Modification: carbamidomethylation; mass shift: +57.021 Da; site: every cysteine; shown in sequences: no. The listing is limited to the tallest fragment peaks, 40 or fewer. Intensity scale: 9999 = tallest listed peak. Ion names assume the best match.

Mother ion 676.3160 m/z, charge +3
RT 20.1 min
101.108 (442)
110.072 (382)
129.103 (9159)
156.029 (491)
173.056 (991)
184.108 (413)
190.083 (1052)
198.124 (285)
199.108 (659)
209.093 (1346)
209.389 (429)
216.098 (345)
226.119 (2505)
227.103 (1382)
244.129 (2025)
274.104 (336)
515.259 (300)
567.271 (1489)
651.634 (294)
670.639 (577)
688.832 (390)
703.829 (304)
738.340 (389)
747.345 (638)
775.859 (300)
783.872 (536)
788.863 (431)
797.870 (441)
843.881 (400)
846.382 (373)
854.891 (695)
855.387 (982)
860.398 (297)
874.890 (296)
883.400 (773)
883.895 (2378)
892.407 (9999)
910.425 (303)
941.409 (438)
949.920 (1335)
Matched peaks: 190.083: y2 | 843.881: y15++ | 892.407: y16++ | 949.920: y17++ | 244.129: b2 | 688.832: b12++ | 173.056: y2-NH3 | 274.104: y3-NH3 | 883.400: y16-H2O++ | 883.895: y16-NH3++ | 941.409: y17-NH3++ | 226.119: b2-H2O | 227.103: b2-NH3 | 860.398: b15-NH3++ | 910.425: b16-H2O++ | 101.108: a1 | 670.639: precursor-NH3+++ | 216.098: int. TN | 515.259: int. PSSSR
Shortlist: {"KDPSSSRPYRSDCLSTNG": "probable, 90%"}
Modifications: only the fixed ones
Elemental formula: C81H131N27O32S
Monoisotopic mass: 2025.9174 Da
Precursor mass error: +4.3 ppm
Explained intensity: 56%
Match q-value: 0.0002

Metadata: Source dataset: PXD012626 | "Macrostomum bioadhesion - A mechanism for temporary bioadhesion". Organism(s): Macrostomum lignano. Recorded for this sample: strain: DV1; material: tail tissue; extract: deglycosylated. Proteins were digested with Lys-N. Fragmentation by HCD; spectra measured on Q Exactive.